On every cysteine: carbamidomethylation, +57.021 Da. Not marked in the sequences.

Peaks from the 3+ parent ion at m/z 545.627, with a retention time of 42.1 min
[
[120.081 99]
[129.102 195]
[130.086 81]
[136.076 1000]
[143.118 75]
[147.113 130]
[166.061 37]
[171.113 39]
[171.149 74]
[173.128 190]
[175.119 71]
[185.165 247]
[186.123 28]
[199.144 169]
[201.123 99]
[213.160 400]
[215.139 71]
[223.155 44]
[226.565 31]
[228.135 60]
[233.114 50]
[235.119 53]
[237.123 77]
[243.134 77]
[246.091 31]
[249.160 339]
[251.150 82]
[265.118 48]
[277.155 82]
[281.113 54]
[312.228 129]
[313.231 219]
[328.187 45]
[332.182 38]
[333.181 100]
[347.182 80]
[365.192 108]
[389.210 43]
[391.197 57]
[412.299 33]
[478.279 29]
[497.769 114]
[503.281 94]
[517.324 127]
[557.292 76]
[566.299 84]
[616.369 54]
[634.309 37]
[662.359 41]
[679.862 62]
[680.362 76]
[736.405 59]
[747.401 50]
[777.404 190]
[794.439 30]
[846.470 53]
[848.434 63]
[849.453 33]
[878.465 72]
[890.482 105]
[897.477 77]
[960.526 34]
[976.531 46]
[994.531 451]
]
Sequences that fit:
1) YLNIHPGSHLGLGEK	0.99
Molecular formula: C74H115N21O21; Matched intensity: 56%; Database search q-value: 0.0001; Source protein: Probable endonuclease 4 (nfo, H9UCY9); Position in protein: 110-124; Observed mass: 1633.859 Da
Explained peaks: y1 at 147.113, y3 at 333.181, y5 at 503.281, y6 at 616.369, y9 at 897.477, y10 at 994.531, y10++ at 497.769, y11++ at 566.299, y13++ at 679.862, y14++ at 736.405, b2 at 277.155, b3 at 391.197, b13++ at 680.362, y1-H2O at 129.102, y1-NH3 at 130.086, y11-H2O++ at 557.292, b7-H2O at 777.404, b7-H2O++ at 389.210, a2 at 249.160, internal LG-CO at 143.118, internal LG at 171.113, internal IH-CO at 223.155, internal LN at 228.135, internal HP at 235.119, internal IH at 251.150, internal NIH at 365.192, internal LNIH at 478.279, immonium Y at 136.076

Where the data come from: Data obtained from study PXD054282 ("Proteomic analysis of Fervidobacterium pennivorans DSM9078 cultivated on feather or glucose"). Sample species: Fervidobacterium pennivorans DSM 9078. The sample: strain: DSM 9078; genome: CP003260. Digestion enzyme: trypsin. Acquisition instrument: Orbitrap Exploris 480.